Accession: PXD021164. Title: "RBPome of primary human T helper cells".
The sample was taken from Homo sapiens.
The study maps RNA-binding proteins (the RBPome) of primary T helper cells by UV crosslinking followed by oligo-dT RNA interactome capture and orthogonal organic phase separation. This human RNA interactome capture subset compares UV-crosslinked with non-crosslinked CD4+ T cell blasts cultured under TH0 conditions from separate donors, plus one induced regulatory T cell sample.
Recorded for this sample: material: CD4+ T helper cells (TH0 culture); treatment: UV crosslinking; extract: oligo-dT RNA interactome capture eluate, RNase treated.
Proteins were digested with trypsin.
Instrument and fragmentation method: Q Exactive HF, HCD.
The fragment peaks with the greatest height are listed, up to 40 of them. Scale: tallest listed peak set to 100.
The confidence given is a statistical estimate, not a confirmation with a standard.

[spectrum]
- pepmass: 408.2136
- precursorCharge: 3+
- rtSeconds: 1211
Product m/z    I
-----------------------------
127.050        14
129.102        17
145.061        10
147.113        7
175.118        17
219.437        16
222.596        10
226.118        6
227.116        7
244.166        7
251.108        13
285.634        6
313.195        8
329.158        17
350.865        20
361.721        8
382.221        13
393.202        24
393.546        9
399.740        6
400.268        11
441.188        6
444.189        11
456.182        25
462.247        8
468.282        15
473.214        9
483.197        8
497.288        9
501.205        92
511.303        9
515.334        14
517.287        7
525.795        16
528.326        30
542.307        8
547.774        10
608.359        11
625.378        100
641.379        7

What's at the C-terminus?
Residue: lysine (K).

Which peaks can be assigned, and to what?
| m/z | ion |
|---|---|
| 147.11 | y1 +K |
| 244.17 | y2 +P |
| 400.27 | y3 +R |
| 528.33 | y4 +Q |
| 625.38 | y5 +P |
| 313.20 | y5(2+) |
| 361.72 | y6(2+) +P |
| 468.28 | y8(2+) +RG |
| 525.80 | y9(2+) +D |
| 350.87 | y9(3+) |
| 444.19 | b3 +(cam)-DDR |
| 222.60 | b3(2+) |
| 501.21 | b4 +G |
| 251.11 | b4(2+) |
| 129.10 | y1-H2O |
| 511.30 | y4-NH3 |
| 608.36 | y5-NH3 |
| 517.29 | y9-NH3(2+) |
| 483.20 | b4-H2O |
| 145.06 | a1 |
| 473.21 | a4 |
| 226.12 | PQ internal |
| 329.16 | DRG internal |
| 382.22 | PQR internal |

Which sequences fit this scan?
(cam)-DDRGPPQRPK [very likely, 85%]; or something unlisted [long shot, 15%]